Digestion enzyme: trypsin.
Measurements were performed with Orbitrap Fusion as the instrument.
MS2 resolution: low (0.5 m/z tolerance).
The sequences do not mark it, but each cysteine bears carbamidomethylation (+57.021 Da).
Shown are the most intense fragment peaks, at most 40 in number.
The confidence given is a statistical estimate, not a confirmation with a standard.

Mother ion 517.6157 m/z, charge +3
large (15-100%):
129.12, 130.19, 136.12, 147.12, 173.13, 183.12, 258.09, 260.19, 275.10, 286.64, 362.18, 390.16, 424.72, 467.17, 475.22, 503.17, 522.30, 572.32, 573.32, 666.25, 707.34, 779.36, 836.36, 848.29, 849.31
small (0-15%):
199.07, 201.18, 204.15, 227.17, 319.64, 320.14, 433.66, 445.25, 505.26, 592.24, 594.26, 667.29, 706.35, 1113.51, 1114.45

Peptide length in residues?
Its length is 13 residues.

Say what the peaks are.
mz,ion
147.12,y1 +K
275.10,y2 +Q
362.18,y3 +S
475.22,y4 +L
572.32,y5 +P
286.64,y5^2
503.17,b4
666.25,b5 +Y
779.36,b6 +L
390.16,b6^2
433.66,b7^2 +S
129.12,y1-H2O
258.09,y2-NH3
424.72,b7-H2O^2
201.18,a2
136.12,immonium Y
573.32,y5 isotope
667.29,b5 isotope

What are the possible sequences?
IDHHYLSLPLSQK
Conf.: 0.99
Not ruled out: -

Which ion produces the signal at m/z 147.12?
m/z 147.12: y1, the last residue (K), charge 1+.

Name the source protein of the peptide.
Exodeoxyribonuclease III (Tery_3564, Q10YM6), residues 223 to 235.

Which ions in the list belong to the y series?
y1, y2, y3, y4 and y5.

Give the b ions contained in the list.
b4, b5, b6 and b7.